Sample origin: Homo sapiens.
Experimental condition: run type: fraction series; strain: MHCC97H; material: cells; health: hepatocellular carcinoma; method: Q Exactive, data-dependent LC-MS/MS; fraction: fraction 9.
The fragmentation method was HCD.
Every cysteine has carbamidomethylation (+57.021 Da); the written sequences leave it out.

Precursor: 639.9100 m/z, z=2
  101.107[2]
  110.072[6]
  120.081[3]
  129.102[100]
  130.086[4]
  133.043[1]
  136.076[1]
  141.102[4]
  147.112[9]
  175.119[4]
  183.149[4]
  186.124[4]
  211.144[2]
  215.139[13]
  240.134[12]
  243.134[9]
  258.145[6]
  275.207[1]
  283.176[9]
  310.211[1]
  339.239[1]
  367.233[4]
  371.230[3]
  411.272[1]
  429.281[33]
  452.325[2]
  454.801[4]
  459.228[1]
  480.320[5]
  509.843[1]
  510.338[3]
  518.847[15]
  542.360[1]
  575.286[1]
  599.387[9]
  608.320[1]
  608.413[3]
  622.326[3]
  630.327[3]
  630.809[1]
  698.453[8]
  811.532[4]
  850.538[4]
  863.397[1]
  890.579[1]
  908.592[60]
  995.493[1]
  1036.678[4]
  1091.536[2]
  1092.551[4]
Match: LEKPIVGIPGKK
Confidence: 0.99
Share of listed intensity explained: 88% | Backbone bonds with an ion: 9 of 11 | Protein match: Copine-8 (CPNE8, Q86YQ8) | Position in protein: 131-142 | Organism: Homo sapiens | Precursor neutral mass: 1277.805 Da
What each peak is:
  101.107 imm. K
  129.102 y1-H2O
  130.086 y1-NH3
  147.112 y1
  183.149 int PI-CO
  186.124 int GK
  211.144 int PI
  215.139 a2
  240.134 int EK-H2O
  243.134 b2
  258.145 int EK
  275.207 y2
  283.176 int PGK
  310.211 int PIV
  339.239 int KPI
  367.233 int PIVG
  371.230 b3
  411.272 y4-H2O
  429.281 y4
  454.801 y9++
  480.320 int PIVGI
  510.338 y10-NH3++
  518.847 y10++
  542.360 y5
  599.387 y6
  698.453 y7
  811.532 y8
  850.538 b8
  908.592 y9
  1036.678 y10